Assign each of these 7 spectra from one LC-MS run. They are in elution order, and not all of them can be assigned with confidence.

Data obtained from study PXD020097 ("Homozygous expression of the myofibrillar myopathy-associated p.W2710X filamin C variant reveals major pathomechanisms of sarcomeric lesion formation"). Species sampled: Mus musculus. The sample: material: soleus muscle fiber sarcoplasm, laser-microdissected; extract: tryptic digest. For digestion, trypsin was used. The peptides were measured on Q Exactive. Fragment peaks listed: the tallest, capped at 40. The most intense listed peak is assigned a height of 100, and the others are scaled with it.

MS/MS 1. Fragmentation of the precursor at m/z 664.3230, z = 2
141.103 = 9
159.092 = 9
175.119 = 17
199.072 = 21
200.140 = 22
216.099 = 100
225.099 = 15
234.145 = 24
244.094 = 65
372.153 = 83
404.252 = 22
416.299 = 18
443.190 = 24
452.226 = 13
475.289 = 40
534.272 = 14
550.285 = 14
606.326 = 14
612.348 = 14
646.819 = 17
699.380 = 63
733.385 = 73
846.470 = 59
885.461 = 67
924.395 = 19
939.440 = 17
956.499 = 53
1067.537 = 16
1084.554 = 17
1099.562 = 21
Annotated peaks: 234.145 is y2 +SK | 404.252 is y4 +GI | 475.289 is y5 +A | 612.348 is y6 +H | 699.380 is y7 +S | 885.461 is y8 +W | 956.499 is y9 +A | 1084.554 is y10 +Q | 244.094 is b2 +(cam)-GE | 372.153 is b3 +Q | 443.190 is b4 +A | 924.395 is b8 | 1067.537 is y10-17 | 534.272 is y10-17(2+) | 216.099 is a2 | 225.099 is internal-SH | 159.092 is W immonium
Best candidate: (cam)-GEQAWSHAGISK (fair); else GE(cam)QAWSHAGISK (speculative)
The site of the modification is ambiguous.

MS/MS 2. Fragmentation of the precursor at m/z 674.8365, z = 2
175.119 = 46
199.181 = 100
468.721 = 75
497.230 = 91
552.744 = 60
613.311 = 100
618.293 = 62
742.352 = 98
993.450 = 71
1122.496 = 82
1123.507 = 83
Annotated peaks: 175.119 is y1 +R | 613.311 is y4 +YQF | 742.352 is y5 +E | 468.721 is y6(2+) +H(cam) | 993.450 is y7 +G | 497.230 is y7(2+) | 1122.496 is y8 +E | 618.293 is y9(2+) +I | 552.744 is y8-18(2+) | 199.181 is a2 | 1123.507 is y8 13C
Best candidate: LIEGH(cam)EYQFR (fair)

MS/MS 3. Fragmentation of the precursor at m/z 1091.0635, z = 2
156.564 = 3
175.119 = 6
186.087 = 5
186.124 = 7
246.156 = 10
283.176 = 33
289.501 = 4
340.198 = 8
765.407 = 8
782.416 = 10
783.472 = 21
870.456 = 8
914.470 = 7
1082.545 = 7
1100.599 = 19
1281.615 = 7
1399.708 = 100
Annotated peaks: 175.119 is y1 +R | 246.156 is y2 +A | 783.472 is y7 | 1100.599 is y10 +TSE | 1399.708 is y13 +PSD | 782.416 is b9 | 1082.545 is parent-17(2+) | 186.087 is internal-NA | 186.124 is internal-GK | 283.176 is internal-PGK | 340.198 is internal-GPGK
Best candidate: AVNASGPGKPSDTSEPVLVEAR (speculative)

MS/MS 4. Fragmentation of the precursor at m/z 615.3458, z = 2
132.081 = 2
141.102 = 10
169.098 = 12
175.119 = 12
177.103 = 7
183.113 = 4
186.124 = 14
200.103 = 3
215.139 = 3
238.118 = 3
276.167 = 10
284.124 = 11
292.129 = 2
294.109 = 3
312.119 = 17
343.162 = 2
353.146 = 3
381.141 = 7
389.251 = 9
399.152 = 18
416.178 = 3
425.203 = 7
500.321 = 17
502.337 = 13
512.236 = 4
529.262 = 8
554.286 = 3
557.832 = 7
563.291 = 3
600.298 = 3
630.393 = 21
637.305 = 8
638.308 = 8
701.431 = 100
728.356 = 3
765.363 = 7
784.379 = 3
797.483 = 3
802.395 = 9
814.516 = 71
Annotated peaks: 175.119 is y1 +R | 276.167 is y2 +T | 389.251 is y3 +I | 502.337 is y4 +L | 630.393 is y5 +Q | 701.431 is y6 +A | 814.516 is y7 +L | 416.178 is b3 +(carb)-DEK | 529.262 is b4 +L | 600.298 is b5 +A | 728.356 is b6 +Q | 797.483 is y7-17 | 399.152 is b3-17 | 512.236 is b4-17 | 200.103 is internal-AQ | 215.139 is internal-IT
Best candidate: (carb)-DEKLAQLITR (tentative); else (carb)-DEKLAQIITR (tentative)
I/L variants: identical fragment masses.

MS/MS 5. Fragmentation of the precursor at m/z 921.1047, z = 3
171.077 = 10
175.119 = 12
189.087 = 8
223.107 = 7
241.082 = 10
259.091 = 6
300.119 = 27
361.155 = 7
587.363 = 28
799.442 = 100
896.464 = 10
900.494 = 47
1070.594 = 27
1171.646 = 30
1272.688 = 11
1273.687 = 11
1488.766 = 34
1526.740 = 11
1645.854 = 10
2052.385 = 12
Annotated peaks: 175.119 is y1 +R | 587.363 is y4 +QVK(cam) | 799.442 is y6 +PD | 900.494 is y7 +T | 1070.594 is y9 +GL | 1171.646 is y10 +T | 1272.688 is y11 +T | 1488.766 is y13 +SE | 896.464 is y16(2+) +FGV | 189.087 is b2 +ST | 171.077 is b2-18 | 300.119 is b3-18 | 241.082 is internal-EE-18 | 259.091 is internal-EE | 361.155 is internal-C(cam)LS | 1273.687 is y11 13C
Best candidate: STEEC(cam)LSYFGVSETTGLTPDQVK(cam)R (speculative)

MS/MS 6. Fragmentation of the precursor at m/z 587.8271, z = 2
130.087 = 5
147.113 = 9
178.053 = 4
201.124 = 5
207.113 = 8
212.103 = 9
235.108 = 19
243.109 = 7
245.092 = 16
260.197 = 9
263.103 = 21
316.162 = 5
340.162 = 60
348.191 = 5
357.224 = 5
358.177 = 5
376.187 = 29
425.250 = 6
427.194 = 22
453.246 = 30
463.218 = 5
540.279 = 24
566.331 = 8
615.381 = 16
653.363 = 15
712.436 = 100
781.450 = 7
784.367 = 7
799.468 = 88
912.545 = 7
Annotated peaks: 147.113 is y1 +K | 260.197 is y2 +L | 615.381 is y5 +NQI | 712.436 is y6 +P | 799.468 is y7 +S | 912.545 is y8 +L | 263.103 is b2 +(fo)-SF | 376.187 is b3 +L | 463.218 is b4 +S | 130.087 is y1-17 | 781.450 is y7-18 | 245.092 is b2-18 | 358.177 is b3-18 | 784.367 is b7-18 | 235.108 is a2 | 348.191 is a3 | 201.124 is internal-LS | 212.103 is internal-PN | 243.109 is internal-NQ | 340.162 is internal-PNQ | 427.194 is internal-SPNQ | 453.246 is internal-PNQI | 566.331 is internal-PNQIL
Best candidate: (fo)-SFLSPNQILK (good)
Elemental formula: C54H87N13O16
Precursor error: +0.2 ppm
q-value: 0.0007

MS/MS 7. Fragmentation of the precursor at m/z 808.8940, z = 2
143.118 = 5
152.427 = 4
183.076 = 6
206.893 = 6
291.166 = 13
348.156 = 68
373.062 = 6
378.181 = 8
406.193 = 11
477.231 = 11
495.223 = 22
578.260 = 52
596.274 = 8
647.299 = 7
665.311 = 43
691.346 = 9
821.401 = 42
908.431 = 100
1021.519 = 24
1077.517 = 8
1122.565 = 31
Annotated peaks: 291.166 is y3 +SGK | 406.193 is y4 +D | 477.231 is y5 +A | 665.311 is y7 +ST | 821.401 is y9 +GV | 908.431 is y10 +S | 1021.519 is y11 +I | 1122.565 is y12 +T | 348.156 is b3 +(fo)-TAF | 495.223 is b4 +F | 596.274 is b5 +T | 647.299 is y7-18 | 183.076 is b2-18 | 578.260 is b5-18 | 691.346 is b6-18
Best candidate: (fo)-TAFFTISGVSTADSGK (good)
Elemental formula: C71H109N17O26
Precursor error: +0.3 ppm
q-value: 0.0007